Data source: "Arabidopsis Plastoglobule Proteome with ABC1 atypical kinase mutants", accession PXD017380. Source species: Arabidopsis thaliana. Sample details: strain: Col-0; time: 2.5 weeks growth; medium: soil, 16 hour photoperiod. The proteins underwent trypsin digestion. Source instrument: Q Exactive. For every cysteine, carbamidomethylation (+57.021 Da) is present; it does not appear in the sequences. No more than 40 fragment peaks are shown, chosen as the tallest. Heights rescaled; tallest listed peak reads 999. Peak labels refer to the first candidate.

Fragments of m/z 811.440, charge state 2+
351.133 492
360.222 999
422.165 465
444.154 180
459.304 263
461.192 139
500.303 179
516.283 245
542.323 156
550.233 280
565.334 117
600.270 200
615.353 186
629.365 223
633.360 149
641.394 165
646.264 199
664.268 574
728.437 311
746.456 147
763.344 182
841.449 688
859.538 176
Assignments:
y3 351.133
y4 422.165
y6 550.233
y7 664.268
y8 763.344
b3 360.222
b4 459.304
b6 633.360
b7 746.456
b8 859.538
b6-H2O 615.353
b7-H2O 728.437
Best candidate: FVLVSSILVNGAAM[+15.9949]GQ
Confidence: almost certain, 99%
Molecular formula: C72H120N18O22S
Calculated monoisotopic mass: 1620.8545 Da
Protein match: Uncharacterized protein At2g34460, chloroplastic (At2g34460, Q8H124)
Protein positions: 156-171
Taxon: Arabidopsis thaliana
Measured neutral mass: 1620.865 Da
Stretches of unproven order: F1-L3, G11-A12, M14-Q16